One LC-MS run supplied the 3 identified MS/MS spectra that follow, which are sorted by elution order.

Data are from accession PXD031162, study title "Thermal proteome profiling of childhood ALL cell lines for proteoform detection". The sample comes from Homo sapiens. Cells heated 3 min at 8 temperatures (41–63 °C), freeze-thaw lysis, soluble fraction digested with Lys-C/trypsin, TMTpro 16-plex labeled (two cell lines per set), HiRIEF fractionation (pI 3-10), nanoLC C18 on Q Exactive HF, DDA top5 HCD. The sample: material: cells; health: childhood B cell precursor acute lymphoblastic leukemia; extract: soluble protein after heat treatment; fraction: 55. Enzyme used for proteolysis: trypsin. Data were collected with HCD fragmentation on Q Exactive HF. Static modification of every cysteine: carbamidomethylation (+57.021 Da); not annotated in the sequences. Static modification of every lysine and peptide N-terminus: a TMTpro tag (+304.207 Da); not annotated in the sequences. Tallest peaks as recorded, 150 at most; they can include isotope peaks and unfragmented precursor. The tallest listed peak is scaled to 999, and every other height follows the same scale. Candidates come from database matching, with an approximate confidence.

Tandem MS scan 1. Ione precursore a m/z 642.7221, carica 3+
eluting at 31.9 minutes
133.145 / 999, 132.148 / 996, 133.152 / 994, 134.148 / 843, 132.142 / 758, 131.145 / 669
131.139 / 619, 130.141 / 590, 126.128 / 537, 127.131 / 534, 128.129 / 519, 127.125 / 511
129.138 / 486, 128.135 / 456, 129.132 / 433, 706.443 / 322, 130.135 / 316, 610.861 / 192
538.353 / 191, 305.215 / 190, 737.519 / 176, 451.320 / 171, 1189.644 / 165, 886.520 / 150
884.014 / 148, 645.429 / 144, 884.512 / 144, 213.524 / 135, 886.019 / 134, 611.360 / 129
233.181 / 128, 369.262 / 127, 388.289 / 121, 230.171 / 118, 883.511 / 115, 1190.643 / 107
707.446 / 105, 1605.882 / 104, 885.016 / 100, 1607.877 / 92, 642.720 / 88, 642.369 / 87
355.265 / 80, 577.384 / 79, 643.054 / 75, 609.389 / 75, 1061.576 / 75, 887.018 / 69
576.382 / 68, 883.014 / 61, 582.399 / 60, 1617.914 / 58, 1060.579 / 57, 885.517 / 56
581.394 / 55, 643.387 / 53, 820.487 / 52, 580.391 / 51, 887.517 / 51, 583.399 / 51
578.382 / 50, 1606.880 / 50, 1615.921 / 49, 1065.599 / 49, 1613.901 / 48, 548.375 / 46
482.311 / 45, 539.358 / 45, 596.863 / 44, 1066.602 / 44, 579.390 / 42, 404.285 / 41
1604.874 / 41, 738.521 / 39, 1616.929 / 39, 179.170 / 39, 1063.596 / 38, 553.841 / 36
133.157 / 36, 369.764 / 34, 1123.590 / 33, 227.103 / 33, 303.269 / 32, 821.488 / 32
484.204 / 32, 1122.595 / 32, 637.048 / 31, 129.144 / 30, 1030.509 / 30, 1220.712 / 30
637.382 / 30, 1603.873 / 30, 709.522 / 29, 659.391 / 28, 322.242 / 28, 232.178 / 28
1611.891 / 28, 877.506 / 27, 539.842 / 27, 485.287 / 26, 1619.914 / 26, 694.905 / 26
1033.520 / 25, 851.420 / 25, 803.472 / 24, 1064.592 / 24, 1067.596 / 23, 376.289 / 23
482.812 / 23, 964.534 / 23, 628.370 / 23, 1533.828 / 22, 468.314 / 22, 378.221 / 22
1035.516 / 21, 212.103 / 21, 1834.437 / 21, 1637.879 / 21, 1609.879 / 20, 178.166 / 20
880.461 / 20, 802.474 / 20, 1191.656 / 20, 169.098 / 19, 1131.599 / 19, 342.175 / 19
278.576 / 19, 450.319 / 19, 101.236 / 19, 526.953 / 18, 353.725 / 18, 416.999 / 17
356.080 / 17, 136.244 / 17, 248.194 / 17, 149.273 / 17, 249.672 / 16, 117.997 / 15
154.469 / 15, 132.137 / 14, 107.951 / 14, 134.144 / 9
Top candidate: KPEE(+14.02)NPASK, 0.90
PTMs: methylation on E4
Theoretical neutral mass: 1925.1404 Da
Precursor error: +2.1 ppm
Protein's organism: Homo sapiens
Precursor neutral mass: 1925.144 Da
Residues the ladder does not order: P2-E3
Ion assignments: tag reporter = 126.128, tag reporter = 127.125, tag reporter = 127.131, tag reporter = 128.129, tag reporter = 128.135, tag reporter = 129.132, tag reporter = 129.138, tag reporter = 129.144, tag reporter = 130.135, tag reporter = 130.141, tag reporter = 131.139, tag reporter = 131.145, tag reporter = 132.137, tag reporter = 132.142, tag reporter = 132.148, tag reporter = 133.145, tag reporter = 133.152, tag reporter = 133.157, tag reporter = 134.144, tag reporter = 134.148, tag ion = 305.215, y4^2 = 353.725, b1^2 = 369.262, b1^2 13C = 369.764, y1 = 451.320, b3^2 = 482.311, b3^2 13C = 482.812, PEE(+14.02)N internal = 484.204, y2 = 538.353, y2 13C = 539.358, b4^2 = 553.841, y3 = 609.389, b5^2 = 610.861, b5^2 13C = 611.360, p-NH3^3 = 637.048, p-NH3^3 13C = 637.382, p^3 = 642.720, p^3 13C = 643.054, p^3 13C2 = 643.387, b6^2 = 659.391, b7^2 = 694.905, y4 = 706.443, y4 13C = 707.446, a1 = 709.522, b1 = 737.519, b1 13C = 738.521, y5-H2O = 802.474, y5 = 820.487, y5 13C = 821.488, y8 = 1189.644, y8 13C = 1190.643, y8 13C2 = 1191.656, b5 = 1220.712

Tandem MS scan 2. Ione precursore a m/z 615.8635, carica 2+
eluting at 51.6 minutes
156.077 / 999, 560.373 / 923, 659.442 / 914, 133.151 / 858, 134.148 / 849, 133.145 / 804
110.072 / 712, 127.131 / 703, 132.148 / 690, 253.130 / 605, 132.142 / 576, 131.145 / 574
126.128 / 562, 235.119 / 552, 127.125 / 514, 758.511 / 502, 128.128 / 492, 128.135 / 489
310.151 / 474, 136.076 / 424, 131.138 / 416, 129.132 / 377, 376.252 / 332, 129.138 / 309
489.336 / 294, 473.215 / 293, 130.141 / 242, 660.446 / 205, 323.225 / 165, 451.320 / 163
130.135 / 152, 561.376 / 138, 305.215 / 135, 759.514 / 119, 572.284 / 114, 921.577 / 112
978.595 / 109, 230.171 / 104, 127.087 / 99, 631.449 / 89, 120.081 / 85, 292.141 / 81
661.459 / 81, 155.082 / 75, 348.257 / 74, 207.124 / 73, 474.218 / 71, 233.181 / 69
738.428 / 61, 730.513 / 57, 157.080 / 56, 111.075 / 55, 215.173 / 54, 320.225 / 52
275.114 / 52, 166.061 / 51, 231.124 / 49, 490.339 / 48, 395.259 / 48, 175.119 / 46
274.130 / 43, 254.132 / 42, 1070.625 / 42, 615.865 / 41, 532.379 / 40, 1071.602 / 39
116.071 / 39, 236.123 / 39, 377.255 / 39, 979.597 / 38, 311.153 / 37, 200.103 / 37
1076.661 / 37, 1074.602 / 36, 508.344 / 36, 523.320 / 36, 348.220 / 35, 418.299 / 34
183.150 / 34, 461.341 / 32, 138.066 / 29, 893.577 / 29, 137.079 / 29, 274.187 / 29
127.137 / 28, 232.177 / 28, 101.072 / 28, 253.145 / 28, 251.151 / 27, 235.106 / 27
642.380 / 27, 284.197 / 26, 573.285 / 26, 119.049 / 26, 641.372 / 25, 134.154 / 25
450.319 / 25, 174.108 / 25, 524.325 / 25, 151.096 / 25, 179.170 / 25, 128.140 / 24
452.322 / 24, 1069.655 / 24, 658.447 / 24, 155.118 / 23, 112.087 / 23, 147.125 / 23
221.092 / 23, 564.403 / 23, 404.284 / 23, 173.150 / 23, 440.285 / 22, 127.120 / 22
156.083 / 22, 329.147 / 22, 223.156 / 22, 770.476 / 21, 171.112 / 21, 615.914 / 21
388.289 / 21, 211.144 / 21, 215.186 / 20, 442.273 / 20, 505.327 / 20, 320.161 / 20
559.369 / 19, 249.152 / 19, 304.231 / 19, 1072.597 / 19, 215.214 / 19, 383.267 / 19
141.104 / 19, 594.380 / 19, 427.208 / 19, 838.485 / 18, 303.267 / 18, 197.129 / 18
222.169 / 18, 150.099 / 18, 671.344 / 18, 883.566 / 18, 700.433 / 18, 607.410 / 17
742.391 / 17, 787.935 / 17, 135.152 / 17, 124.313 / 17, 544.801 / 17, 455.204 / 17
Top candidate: ALAVVYGPH, 0.99
PTMs: only the fixed ones
Theoretical neutral mass: 1229.7093 Da
Precursor error: +2.6 ppm
Protein's organism: Homo sapiens
Precursor neutral mass: 1229.712 Da
Residues the ladder does not order: none
Ion assignments: Imm-H = 110.072, Imm-H 13C = 111.075, tag reporter = 126.128, GP-CO internal = 127.087, tag reporter = 127.120, tag reporter = 127.125, tag reporter = 127.131, tag reporter = 127.137, tag reporter = 128.128, tag reporter = 128.135, tag reporter = 128.140, tag reporter = 129.132, tag reporter = 129.138, tag reporter = 130.135, tag reporter = 130.141, tag reporter = 131.138, tag reporter = 131.145, tag reporter = 132.142, tag reporter = 132.148, tag reporter = 133.145, tag reporter = 133.151, tag reporter = 134.148, tag reporter = 134.154, tag reporter = 135.152, Imm-Y = 136.076, Imm-Y 13C = 137.079, y1-H2O = 138.066, GP internal = 155.082, y1 = 156.077, y1 13C = 157.080, AV internal = 171.112, YG internal = 221.092, y2-H2O = 235.119, y2-H2O 13C = 236.123, y2 = 253.130, y2 13C = 254.132, LAV internal = 284.197, y3-H2O = 292.141, tag ion = 305.215, y3 = 310.151, y3 13C = 311.153, VYG internal = 320.161, a1 = 348.257, b1 = 376.252, b1 13C = 377.255, LAVV internal = 383.267, y4-H2O = 455.204, a2 = 461.341, y4 = 473.215, y4 13C = 474.218, b2 = 489.336, b2 13C = 490.339, a3 = 532.379, b3 = 560.373, b3 13C = 561.376, y5 = 572.284, y5 13C = 573.285, p^2 = 615.865, a4 = 631.449, b4 = 659.442, b4 13C = 660.446, a5 = 730.513, y7 = 742.391, b5 = 758.511, b5 13C = 759.514, a6 = 893.577, b6 = 921.577, b7 = 978.595, b7 13C = 979.597

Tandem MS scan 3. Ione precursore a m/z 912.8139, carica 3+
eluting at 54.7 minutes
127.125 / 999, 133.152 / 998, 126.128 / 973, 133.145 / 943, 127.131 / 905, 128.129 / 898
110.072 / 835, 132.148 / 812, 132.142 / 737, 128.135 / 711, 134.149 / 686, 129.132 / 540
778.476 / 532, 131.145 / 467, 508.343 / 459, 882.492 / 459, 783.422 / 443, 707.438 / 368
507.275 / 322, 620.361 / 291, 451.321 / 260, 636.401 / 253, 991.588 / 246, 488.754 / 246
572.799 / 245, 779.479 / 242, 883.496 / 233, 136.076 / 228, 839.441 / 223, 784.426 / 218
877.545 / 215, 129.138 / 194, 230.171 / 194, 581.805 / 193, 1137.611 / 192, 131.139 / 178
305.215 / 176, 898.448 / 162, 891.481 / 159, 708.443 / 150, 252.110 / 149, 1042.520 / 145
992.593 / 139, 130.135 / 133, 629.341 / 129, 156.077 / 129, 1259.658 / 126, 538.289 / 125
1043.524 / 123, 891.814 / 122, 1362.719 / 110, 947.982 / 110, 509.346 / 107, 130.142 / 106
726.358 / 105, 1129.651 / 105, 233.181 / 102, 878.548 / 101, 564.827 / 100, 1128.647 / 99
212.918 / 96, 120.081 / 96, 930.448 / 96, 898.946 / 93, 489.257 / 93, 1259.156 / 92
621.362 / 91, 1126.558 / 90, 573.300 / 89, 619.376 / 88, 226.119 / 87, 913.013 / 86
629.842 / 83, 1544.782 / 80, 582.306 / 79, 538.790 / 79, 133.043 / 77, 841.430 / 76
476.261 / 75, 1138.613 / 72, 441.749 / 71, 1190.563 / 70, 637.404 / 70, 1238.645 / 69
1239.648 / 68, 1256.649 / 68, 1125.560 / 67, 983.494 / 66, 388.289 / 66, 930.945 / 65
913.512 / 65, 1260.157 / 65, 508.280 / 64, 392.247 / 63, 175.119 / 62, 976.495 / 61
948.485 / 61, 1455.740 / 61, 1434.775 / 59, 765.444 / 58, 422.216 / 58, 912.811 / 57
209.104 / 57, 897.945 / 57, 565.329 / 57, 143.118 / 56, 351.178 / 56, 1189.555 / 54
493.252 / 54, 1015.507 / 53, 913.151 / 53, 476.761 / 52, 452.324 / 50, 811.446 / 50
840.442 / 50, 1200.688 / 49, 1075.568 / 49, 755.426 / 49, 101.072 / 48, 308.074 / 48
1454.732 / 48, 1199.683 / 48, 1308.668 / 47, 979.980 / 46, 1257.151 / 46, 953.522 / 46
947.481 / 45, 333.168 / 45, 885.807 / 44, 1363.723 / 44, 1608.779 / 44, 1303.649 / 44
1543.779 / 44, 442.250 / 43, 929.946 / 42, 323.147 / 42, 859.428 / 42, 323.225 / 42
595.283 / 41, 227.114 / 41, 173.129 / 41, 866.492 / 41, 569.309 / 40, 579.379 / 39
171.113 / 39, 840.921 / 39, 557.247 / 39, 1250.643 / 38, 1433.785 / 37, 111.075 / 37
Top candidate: SDIYVCM(+15.99)ISFAHNVAAQGK via the M+1 peak, 0.99
PTMs: oxidation on M7
Theoretical neutral mass: 2734.4068 Da
Protein's organism: Homo sapiens
Precursor neutral mass: 2735.420 Da (M+1 peak)
Residues the ladder does not order: S9-F10
Ion assignments: Imm-Q = 101.072, Imm-H = 110.072, Imm-H 13C = 111.075, Imm-F = 120.081, tag reporter = 126.128, tag reporter = 127.125, tag reporter = 127.131, tag reporter = 128.129, tag reporter = 128.135, tag reporter = 129.132, tag reporter = 129.138, tag reporter = 130.135, tag reporter = 130.142, tag reporter = 131.139, tag reporter = 131.145, tag reporter = 132.142, tag reporter = 132.148, Imm-C(cam) = 133.043, tag reporter = 133.145, tag reporter = 133.152, tag reporter = 134.149, Imm-Y = 136.076, VA-CO internal = 143.118, VA internal = 171.113, AH internal = 209.104, HN internal = 252.110, tag ion = 305.215, CM(+15.99) internal = 308.074, AHN internal = 323.147, HNV internal = 351.178, b1 = 392.247, AHNV internal = 422.216, y1 = 451.321, y1 13C = 452.324, b2 = 507.275, b2 13C = 508.280, y2 = 508.343, y2 13C = 509.346, y8^2 = 564.827, y8^2 13C = 565.329, y3-NH3 = 619.376, b3 = 620.361, b3 13C = 621.362, y3 = 636.401, y3 13C = 637.404, y4 = 707.438, y4 13C = 708.443, a4 = 755.426, y5 = 778.476, y5 13C = 779.479, b4 = 783.422, b4 13C = 784.426, y6 = 877.545, y6 13C = 878.548, b5 = 882.492, b5 13C = 883.496, b13^2 = 929.946, b13^2 13C = 930.448, b13^2 13C2 = 930.945, y7 = 991.588, y7 13C = 992.593, b6 = 1042.520, b6 13C = 1043.524, b7-CH4SO = 1125.560, b7-CH4SO 13C = 1126.558, y8 = 1128.647, y8 13C = 1129.651, b7 = 1189.555, b7 13C = 1190.563, y9 = 1199.683, y9 13C = 1200.688, b8-CH4SO = 1238.645, b8-CH4SO 13C = 1239.648, y11 = 1433.785, b11-CH4SO = 1543.779, b11-CH4SO 13C = 1544.782